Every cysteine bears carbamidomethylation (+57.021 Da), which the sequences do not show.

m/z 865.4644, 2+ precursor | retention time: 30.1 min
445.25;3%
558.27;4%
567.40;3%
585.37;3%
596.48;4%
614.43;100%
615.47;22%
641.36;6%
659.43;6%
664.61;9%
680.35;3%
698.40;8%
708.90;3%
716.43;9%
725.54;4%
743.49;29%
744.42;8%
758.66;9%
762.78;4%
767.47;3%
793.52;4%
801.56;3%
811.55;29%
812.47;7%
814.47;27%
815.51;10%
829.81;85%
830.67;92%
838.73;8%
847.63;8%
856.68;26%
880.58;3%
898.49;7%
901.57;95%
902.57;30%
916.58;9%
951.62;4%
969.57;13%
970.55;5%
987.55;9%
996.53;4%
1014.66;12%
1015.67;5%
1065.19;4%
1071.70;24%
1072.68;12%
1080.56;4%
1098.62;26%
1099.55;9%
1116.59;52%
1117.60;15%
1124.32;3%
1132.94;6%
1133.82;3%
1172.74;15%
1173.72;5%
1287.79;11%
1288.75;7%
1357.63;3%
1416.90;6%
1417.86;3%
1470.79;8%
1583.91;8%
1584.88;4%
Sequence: ITVEDTGISAEPGSLLK (99%)
Modifications: none
Chemical formula: C75H128N18O28
Matched intensity: 73%
Bonds covered: 13 of 16
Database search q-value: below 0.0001
Source protein: UDP-N-acetylenolpyruvoylglucosamine reductase (murB, A0AAC9QVK2)
Organism: Eubacterium limosum
Fragment ions:
614.43	y6
743.49	y7
814.47	y8
901.57	y9
1014.66	y10
1071.70	y11
1172.74	y12
1287.79	y13
1416.90	y14
708.90	y14²⁺
758.66	y15²⁺
558.27	b5
659.43	b6
716.43	b7
916.58	b9
987.55	b10
1116.59	b11
1357.63	b14
1470.79	b15
1583.91	b16
596.48	y6-H2O
725.54	y7-H2O
641.36	b6-H2O
698.40	b7-H2O
811.55	b8-H2O
898.49	b9-H2O
969.57	b10-H2O
1098.62	b11-H2O
801.56	a8
856.68	precursor-H2O²⁺
615.47	y6 13C
744.42	y7 13C
812.47	b8-H2O 13C
815.51	y8 13C
902.57	y9 13C
1015.67	y10 13C
1072.68	y11 13C
1099.55	b11-H2O 13C
1117.60	b11 13C
1173.72	y12 13C
1288.75	y13 13C
1417.86	y14 13C
1584.88	b16 13C

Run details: In terms of species, the sample is from Eubacterium limosum. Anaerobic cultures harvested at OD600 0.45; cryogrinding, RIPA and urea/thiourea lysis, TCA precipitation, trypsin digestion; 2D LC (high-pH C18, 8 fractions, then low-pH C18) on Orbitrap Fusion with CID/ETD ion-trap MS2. The sample was digested using trypsin. Analysis was carried out on Orbitrap Fusion. Low-resolution MS/MS; allow 0.5 m/z on fragment masses.